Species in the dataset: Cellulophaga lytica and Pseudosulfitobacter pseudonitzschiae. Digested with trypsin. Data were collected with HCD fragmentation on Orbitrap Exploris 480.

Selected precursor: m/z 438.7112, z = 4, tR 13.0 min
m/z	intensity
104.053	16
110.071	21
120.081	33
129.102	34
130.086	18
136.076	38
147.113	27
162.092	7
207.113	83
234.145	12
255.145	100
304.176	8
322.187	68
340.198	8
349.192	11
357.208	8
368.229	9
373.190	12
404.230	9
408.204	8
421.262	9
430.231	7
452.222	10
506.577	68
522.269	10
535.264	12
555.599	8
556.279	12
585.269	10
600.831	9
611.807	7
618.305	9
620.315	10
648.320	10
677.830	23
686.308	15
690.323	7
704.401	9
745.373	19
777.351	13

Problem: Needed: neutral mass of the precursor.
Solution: Computed: 1750.816 Da. Method: (m/z − 1.00728) × 4.

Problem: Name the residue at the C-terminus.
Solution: That is lysine (K).

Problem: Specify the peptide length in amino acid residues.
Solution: Peptide length = 14 residues.

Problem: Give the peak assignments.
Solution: 207.113 a2, 506.577 y12³⁺, 136.076 immonium Y, 129.102 y1-H2O, 120.081 immonium F, 147.113 y1, 677.830 y11²⁺, 110.071 immonium H, 130.086 y1-NH3, 104.053 immonium M, 349.192 y3, 452.222 y11³⁺, 620.315 y10²⁺, 555.599 y13³⁺, 611.807 y10-NH3²⁺

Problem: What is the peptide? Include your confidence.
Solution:
- SFYDQHRKPEDMAK (0.99)

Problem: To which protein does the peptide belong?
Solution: Glycosyl transferase group 1 (Celly_2631, F0R9V3, Cellulophaga lytica), residues 328 to 341.